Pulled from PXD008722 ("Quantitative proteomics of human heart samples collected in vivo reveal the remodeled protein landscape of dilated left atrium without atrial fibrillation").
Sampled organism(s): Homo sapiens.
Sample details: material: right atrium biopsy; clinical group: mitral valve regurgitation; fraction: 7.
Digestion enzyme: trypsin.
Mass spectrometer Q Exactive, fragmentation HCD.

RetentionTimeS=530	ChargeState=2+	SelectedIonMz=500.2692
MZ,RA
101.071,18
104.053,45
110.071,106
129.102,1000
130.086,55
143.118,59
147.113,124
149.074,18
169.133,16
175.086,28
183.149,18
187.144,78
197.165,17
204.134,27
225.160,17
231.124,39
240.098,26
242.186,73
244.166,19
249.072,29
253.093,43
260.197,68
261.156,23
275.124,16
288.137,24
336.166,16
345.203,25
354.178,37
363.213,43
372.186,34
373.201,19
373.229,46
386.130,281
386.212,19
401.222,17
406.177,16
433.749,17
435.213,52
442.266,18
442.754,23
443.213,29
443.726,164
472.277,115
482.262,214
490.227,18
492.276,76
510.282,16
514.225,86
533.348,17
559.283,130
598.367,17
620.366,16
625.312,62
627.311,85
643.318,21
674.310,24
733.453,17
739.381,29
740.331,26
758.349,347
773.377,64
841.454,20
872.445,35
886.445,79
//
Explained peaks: 249.07 y2 | 386.13 y3 | 514.23 y4 | 627.31 y5 | 758.35 y6 | 886.45 y7 | 443.73 y7++ | 242.19 b2 | 373.23 b3 | 433.75 b7++ | 435.21 y7-NH3++ | 225.16 b2-NH3 | 733.45 b6-H2O | 510.28 int(MLKH) | 104.05 Imm-M | 110.07 Imm-H
Top candidate: IKMLKHDD
Probability: 99%
Chemical formula: C43H74N12O13S | Backbone bonds with an ion: 7 of 7 | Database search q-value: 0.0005 | From protein: ATPase inhibitor, mitochondrial (ATP5IF1, Q9UII2) | Location: 99-106 | Protein's organism: Homo sapiens | Observed mass: 998.524 Da